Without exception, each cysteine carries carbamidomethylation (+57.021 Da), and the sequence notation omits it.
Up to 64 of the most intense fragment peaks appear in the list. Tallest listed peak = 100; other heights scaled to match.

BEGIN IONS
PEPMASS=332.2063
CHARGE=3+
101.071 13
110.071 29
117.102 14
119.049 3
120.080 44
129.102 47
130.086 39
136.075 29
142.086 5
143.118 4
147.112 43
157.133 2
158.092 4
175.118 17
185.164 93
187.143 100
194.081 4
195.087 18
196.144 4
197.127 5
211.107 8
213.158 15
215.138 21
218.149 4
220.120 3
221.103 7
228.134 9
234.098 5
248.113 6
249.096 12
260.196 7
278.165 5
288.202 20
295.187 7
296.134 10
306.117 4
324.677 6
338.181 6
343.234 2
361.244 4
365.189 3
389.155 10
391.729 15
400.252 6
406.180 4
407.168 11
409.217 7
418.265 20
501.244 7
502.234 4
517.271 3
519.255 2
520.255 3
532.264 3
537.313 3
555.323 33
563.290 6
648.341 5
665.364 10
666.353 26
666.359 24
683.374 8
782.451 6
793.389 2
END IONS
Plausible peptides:
* VLVQHGTLK [0.99]
Modified residues: none; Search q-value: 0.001; Residues whose order the peaks leave open: V1-L2
Annotated peaks:
101.07  imm Q
110.07  imm H
129.10  y1-H2O+
130.09  y1-NH3+
147.11  y1+
185.16  a2+
187.14  internal TL-CO
195.09  internal HG
197.13  internal TL-H2O
213.16  b2+
215.14  internal TL
228.13  internal VQ
260.20  y2+
278.17  y5++
296.13  internal HGT
343.23  y3-H2O+
361.24  y3+
365.19  internal VQH
391.73  y7++
400.25  y4-H2O+
409.22  internal HGTL
418.27  y4+
537.31  y5-H2O+
555.32  y5+
665.36  y6-H2O+
666.36  y6-NH3+
683.37  y6+
782.45  y7+

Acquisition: Proteins were digested with trypsin. The instrument was Q Exactive. These are deconvoluted peaks, so an ion of higher charge, the precursor included, can appear at its 1+ m/z.